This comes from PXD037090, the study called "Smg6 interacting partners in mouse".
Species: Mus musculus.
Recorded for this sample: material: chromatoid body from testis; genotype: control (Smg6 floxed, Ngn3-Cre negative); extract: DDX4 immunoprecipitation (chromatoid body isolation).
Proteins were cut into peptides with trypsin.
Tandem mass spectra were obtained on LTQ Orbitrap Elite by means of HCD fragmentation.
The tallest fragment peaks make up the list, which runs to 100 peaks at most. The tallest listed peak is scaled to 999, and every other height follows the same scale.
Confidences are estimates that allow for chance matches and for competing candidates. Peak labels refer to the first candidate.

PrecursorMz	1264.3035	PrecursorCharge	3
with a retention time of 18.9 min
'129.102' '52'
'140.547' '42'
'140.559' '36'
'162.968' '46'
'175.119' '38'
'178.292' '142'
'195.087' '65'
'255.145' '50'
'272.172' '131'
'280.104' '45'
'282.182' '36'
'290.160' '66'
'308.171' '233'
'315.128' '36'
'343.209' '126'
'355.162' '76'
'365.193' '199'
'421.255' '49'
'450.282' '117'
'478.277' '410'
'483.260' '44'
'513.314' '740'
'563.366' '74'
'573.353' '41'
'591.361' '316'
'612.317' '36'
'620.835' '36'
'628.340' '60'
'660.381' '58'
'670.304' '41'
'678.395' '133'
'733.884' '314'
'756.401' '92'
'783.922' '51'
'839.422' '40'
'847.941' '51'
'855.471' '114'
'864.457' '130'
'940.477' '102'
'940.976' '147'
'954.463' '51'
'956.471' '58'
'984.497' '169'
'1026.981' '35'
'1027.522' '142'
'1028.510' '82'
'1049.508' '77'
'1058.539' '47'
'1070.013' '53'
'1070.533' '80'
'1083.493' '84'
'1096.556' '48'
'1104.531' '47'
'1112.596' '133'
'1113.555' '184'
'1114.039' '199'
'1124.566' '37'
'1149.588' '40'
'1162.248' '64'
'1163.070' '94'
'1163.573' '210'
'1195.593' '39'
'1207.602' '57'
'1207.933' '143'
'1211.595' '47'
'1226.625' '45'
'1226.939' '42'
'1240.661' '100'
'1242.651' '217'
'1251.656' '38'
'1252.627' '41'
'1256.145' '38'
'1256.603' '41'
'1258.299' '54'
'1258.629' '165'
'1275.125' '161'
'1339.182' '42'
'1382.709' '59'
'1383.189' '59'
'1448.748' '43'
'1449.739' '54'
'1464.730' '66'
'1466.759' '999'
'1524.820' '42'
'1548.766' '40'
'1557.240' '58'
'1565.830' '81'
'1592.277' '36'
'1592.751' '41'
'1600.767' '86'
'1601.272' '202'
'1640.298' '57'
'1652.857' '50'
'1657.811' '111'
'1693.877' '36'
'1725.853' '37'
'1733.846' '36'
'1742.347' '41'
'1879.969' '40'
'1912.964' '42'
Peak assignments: y1 (175.12) | y2 (272.17) | y3 (343.21) | y5 (513.31) | y6 (628.34) | y7 (756.40) | y8 (855.47) | y10 (1112.60) | y11 (1240.66) | y11²⁺ (620.84) | y13 (1466.76) | y13²⁺ (733.88) | y14 (1565.83) | y15 (1693.88) | y17 (1879.97) | y17²⁺ (940.48) | y20²⁺ (1070.01) | y24²⁺ (1275.13) | y25²⁺ (1339.18) | y29²⁺ (1557.24) | y30²⁺ (1600.77) | y33²⁺ (1742.35) | y34³⁺ (1207.60) | b3 (308.17) | b4 (365.19) | b5 (478.28) | b6 (591.36) | b7 (678.40) | b9 (864.46) | b10 (1027.52) | b12 (1242.65) | b16 (1652.86) | b19²⁺ (956.47) | b21²⁺ (1049.51) | b23²⁺ (1163.07) | b24²⁺ (1211.60) | y2-NH3 (255.15) | y11-NH3²⁺ (612.32) | y13-H2O (1448.75) | y13-NH3 (1449.74) | y33-NH3²⁺ (1733.85) | b3-H2O (290.16) | b6-H2O (573.35) | b7-H2O (660.38) | b22-H2O²⁺ (1104.53) | a5 (450.28) | a6 (563.37) | parent-H2O³⁺ (1258.30) | parent-NH3³⁺ (1258.63) | GH internal (195.09) | PAL internal (282.18) | GEQ internal (315.13) | PEQ internal (355.16) | HGLL internal (421.26) | y17²⁺ iso1 (940.98) | b23²⁺ iso1 (1163.57) | y34³⁺ iso1 (1207.93) | y30²⁺ iso1 (1601.27)
Ranking:
1. LGHGLLSGEYSKPALESGDGEQVPEQKEVQDGIAPR	99%
Bond coverage: 25 of 35; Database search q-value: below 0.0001; Source protein: Ubiquitin carboxyl-terminal hydrolase 5 (Usp5, P56399); Residues: 380-415; Residues whose order the peaks leave open: L1-G2, G8-E9, P13-E16, S17-D19, G20-E21, K27-E28, G32-I33